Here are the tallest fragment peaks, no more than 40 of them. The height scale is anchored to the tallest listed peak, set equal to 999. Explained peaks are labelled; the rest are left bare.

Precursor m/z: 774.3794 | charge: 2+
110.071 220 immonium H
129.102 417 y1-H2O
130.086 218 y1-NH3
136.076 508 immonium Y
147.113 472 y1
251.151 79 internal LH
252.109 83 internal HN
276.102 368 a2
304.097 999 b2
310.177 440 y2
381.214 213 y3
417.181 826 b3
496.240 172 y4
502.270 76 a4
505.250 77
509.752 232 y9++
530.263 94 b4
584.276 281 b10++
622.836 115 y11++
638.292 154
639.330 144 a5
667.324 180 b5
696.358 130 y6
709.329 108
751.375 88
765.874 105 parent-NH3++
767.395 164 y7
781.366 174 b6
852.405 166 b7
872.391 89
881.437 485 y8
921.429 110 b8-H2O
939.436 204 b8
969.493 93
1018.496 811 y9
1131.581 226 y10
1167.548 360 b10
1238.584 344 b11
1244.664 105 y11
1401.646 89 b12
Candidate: (carb)-MELLHNASIDAYK (fair)
Measured neutral mass: 1546.744 Da

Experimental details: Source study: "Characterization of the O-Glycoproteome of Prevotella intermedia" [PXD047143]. Sample species: Prevotella intermedia ATCC 25611 = DSM 20706. Conditions of this sample: strain: ATCC 25611. Proteins were proteolysed with trypsin. Instrument used: Orbitrap Fusion Lumos.